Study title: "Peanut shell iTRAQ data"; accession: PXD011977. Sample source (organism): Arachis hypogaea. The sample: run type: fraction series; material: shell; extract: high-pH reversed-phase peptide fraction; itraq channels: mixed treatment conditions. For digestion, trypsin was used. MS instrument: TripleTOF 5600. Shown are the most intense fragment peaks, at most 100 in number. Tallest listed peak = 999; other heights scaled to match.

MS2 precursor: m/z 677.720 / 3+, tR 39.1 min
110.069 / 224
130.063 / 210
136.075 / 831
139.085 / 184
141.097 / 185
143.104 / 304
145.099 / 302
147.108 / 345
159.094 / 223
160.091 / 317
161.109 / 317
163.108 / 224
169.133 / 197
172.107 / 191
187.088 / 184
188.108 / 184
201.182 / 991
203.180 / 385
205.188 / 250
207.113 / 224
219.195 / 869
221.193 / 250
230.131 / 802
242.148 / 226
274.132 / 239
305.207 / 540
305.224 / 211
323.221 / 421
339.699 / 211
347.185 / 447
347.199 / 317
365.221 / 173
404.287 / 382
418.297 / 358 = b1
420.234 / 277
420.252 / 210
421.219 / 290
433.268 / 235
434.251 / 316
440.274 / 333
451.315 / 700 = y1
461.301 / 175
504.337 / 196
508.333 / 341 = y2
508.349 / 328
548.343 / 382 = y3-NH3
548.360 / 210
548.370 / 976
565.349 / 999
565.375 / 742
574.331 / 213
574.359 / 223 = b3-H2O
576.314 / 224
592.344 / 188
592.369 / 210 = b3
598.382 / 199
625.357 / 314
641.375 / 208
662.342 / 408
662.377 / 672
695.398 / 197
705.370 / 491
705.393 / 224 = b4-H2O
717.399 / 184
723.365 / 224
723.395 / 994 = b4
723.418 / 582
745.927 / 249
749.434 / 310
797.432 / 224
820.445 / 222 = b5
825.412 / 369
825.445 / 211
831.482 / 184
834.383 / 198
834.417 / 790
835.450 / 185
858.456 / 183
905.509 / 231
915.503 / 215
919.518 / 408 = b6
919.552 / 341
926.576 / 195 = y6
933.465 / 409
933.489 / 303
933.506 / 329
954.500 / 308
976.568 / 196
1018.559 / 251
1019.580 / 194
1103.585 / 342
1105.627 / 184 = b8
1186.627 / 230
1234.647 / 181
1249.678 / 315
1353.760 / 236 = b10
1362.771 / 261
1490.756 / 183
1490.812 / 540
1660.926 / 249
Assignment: [iTRAQ8plex]-ISSMPVVSFTIGGK[iTRAQ8plex] (probable)
Mods: an iTRAQ 8-plex tag on the N-terminus and an iTRAQ 8-plex tag on K14 | Formula: C78[13C]14H155N21[15N]2O25S | Matched intensity: 14% | Cleavages seen: 9 of 13 | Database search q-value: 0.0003 | Species: Arachis hypogaea